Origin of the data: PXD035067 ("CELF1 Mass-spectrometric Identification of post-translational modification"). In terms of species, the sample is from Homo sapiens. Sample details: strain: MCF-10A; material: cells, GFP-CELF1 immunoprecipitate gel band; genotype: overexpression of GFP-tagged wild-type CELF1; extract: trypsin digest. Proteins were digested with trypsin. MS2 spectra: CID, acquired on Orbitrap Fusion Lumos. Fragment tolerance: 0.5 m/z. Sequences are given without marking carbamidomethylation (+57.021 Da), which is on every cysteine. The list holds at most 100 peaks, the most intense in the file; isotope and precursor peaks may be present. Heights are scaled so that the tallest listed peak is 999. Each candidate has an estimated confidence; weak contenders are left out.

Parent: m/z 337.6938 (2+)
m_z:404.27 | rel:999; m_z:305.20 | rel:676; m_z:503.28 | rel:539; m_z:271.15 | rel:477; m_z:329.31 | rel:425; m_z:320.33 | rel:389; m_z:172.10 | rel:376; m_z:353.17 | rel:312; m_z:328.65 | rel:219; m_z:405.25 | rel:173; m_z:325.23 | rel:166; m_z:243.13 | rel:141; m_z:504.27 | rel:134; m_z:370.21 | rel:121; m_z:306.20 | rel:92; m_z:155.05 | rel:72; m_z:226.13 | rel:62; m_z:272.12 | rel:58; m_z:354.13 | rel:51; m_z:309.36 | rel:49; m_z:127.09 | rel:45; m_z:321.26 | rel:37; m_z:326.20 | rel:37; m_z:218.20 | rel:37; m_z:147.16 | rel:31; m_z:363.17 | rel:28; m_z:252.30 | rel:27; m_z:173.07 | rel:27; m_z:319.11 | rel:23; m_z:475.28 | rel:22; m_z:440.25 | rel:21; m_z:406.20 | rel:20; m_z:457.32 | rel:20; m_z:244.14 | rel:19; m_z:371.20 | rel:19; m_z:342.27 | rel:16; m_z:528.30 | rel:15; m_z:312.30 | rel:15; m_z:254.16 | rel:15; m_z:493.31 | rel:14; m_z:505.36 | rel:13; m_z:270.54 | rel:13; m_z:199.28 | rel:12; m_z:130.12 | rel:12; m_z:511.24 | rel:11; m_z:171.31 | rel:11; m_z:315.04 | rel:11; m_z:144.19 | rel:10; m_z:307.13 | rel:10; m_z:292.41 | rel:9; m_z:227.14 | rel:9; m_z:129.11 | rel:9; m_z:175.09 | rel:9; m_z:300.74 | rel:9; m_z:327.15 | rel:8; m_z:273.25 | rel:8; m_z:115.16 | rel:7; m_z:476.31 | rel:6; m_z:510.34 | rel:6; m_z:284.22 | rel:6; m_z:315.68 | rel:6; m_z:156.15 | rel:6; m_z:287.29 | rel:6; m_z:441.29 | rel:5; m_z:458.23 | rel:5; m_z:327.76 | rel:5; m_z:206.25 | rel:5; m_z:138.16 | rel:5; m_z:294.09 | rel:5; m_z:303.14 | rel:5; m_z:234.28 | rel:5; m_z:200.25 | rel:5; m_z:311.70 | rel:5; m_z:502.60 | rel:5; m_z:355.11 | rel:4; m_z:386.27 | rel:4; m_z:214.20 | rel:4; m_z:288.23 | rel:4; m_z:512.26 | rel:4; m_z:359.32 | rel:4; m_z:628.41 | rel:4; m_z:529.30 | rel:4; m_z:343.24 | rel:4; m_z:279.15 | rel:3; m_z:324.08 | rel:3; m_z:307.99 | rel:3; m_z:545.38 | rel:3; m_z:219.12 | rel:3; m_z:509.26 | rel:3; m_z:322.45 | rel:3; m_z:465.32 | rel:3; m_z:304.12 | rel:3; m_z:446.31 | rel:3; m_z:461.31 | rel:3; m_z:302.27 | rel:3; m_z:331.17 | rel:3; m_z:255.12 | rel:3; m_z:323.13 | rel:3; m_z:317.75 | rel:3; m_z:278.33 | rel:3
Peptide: GNVVSAK [confident, 99%]
Mods: none
Molecular formula: C28H51N9O10
Monoisotopic mass: 673.3759 Da
Mass error: -4.2 ppm
Share of listed intensity explained: 70%
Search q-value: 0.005
Source protein: CUGBP Elav-like family member 1 (CELF1, Q92879)
Protein's organism: Homo sapiens
Precursor neutral mass: 673.373 Da
Annotated peaks: 147.16 -> y1; 155.05 -> b2-NH3; 172.10 -> b2; 218.20 -> y2; 243.13 -> a3; 252.30 -> y5 2+; 271.15 -> b3; 305.20 -> y3; 309.36 -> y6 2+; 328.65 -> p-H2O 2+; 353.17 -> b4-NH3; 354.13 -> b4-NH3 iso1; 370.21 -> b4; 371.20 -> b4 iso1; 404.27 -> y4; 405.25 -> y4 iso1; 440.25 -> b5-NH3; 441.29 -> b5-NH3 iso1; 503.28 -> y5; 504.27 -> y5 iso1